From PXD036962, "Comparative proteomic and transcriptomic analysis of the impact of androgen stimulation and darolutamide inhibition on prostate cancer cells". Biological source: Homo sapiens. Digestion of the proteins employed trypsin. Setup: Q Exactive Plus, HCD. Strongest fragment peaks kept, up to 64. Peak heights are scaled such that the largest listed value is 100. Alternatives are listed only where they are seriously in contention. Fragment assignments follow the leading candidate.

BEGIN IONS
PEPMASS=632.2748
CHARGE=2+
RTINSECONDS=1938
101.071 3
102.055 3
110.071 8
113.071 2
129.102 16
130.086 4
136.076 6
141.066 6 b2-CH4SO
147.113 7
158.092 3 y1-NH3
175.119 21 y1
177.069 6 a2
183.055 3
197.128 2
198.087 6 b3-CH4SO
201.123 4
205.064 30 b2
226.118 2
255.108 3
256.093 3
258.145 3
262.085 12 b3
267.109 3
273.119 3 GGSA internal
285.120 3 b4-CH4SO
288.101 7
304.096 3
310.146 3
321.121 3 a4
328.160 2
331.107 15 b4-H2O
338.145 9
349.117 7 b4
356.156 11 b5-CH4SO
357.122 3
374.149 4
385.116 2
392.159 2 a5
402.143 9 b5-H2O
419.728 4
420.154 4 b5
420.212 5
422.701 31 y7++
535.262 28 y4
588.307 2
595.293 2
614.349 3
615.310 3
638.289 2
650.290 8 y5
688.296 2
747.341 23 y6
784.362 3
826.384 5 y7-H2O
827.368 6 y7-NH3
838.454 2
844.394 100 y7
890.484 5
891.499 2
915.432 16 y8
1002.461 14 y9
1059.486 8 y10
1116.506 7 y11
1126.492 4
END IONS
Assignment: M[Oxidation]GGSAPPDSSWR - firm, 99%
PTMs: oxidation on M1 | Elemental formula: C52H78N16O19S | Bond coverage: 9 of 11 | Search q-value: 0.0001